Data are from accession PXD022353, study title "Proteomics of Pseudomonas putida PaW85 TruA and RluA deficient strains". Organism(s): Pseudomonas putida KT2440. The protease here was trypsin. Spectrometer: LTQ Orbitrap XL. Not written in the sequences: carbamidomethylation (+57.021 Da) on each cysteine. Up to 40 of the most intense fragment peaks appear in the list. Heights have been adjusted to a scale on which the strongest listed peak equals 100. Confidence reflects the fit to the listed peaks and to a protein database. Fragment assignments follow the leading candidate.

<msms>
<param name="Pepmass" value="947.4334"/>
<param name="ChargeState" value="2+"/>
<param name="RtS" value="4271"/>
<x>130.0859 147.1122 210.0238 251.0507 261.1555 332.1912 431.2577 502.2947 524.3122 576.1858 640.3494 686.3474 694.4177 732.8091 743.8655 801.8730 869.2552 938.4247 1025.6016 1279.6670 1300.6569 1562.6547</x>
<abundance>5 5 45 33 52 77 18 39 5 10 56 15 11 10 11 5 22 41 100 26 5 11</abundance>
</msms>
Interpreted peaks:
y(1)-NH3: 130.0859
y(1): 147.1122
y(2): 261.1555
y(3): 332.1912
y(4): 431.2577
y(5): 502.2947
internal PKQAV: 524.3122
b(5)-H2O: 576.1858
y(13)^2: 686.3474
y(14)^2: 743.8655
b(7): 869.2552
precursor-H2O^2: 938.4247
y(10): 1025.6016
y(12): 1300.6569
b(14): 1562.6547
Match: EYDDACDPKQAVAVANK
Chance of being right: 99%
PTMs: only the fixed ones
Calculated mass: 1892.8574 Da
Error: -2.7 ppm
Bonds covered: 9 of 16
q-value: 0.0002
Protein match: Branched-chain amino acids ABC transporter-periplasmic leucine binding subunit (livK, Q88NR4)
Protein positions: 71-87
Residues whose order the peaks leave open: E1-D3, C6-D7, P8-V12